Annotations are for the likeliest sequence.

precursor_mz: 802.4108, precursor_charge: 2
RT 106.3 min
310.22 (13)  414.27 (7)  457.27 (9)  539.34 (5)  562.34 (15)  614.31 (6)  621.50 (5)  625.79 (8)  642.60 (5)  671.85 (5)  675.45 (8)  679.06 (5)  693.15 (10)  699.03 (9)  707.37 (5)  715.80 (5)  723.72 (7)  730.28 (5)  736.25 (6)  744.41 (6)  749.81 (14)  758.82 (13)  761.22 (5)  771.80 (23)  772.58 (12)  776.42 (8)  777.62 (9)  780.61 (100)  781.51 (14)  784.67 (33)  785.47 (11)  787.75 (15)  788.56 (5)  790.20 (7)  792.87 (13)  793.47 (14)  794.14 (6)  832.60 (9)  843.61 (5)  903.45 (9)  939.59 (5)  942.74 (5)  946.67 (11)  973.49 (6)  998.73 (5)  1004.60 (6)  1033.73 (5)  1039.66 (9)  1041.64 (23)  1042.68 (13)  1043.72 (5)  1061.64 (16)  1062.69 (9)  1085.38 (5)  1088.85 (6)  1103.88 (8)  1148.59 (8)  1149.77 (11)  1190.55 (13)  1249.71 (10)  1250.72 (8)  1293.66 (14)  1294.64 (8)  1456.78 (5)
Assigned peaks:
y4	414.27
y6	614.31
b7	761.22
p-H2O^2	793.47
b8	832.60
y9	843.61
b9	903.45
y10-NH3	939.59
b11-H2O	1085.38
b12	1190.55
Call: (carb)-GTTTEDIAASISPGLK
ID confidence: 35%
Precursor neutral mass: 1602.807 Da

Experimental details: This one is from Bacillus subtilis subsp. subtilis str. 168. The sample: strain: 168 trp+; material: cells; extract: Lys-C digest; method: LTQ Orbitrap Elite, CID. Fragmentation = CID. Expect fragment mass errors of up to 0.5 m/z.